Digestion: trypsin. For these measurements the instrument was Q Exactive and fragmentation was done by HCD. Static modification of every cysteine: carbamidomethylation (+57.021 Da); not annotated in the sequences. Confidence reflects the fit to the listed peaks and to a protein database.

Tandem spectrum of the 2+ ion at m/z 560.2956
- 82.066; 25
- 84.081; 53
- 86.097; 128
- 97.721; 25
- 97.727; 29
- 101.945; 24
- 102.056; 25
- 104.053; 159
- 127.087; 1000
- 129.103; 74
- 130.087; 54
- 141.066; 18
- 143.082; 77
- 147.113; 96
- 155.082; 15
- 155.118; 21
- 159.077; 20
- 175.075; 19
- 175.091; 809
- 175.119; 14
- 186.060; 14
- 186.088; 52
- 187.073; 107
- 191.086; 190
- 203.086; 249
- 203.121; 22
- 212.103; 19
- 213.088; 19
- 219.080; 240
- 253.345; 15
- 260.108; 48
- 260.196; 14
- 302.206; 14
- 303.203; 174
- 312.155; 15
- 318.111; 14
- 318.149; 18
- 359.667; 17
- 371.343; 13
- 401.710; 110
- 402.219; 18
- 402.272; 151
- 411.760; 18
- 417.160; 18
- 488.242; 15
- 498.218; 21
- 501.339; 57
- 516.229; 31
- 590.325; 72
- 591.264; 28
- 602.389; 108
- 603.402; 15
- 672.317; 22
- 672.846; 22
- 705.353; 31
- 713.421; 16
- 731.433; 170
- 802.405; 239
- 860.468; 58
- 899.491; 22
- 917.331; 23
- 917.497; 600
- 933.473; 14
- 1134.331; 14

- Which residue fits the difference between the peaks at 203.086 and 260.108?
  A difference of 57.022 is observed; it matches glycine (G), residue mass 57.021.

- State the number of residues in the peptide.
  Its length is 11 residues.

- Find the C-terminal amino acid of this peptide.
  Lysine (K)

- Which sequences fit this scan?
  - AMGEETVVGVK | 0.99

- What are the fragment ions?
  175.091 (a2) | 917.497 (y9) | 203.086 (b2) | 303.203 (y3) | 731.433 (y7) | 104.053 (imm M) | 402.272 (y4) | 602.389 (y6) | 187.073 (internal-GE) | 147.113 (y1) | 129.103 (y1-H2O) | 860.468 (y8) | 501.339 (y5) | 130.087 (y1-NH3) | 84.081 (imm K-NH3) | 260.108 (b3) | 102.056 (imm E) | 899.491 (y9-H2O) | 159.077 (internal-GE-CO) | 417.160 (internal-GEET) | 713.421 (y7-H2O) | 318.111 (internal-MGE)

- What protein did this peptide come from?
  Eukaryotic translation initiation factor 5A (NEMVEDRAFT_v1g176002, A7T0N1), residues 144 to 154.

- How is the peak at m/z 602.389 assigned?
  Ion y6 is the peak at m/z 602.389: the last 6 residues (TVVGVK), charge 1+.

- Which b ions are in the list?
  b2 and b3.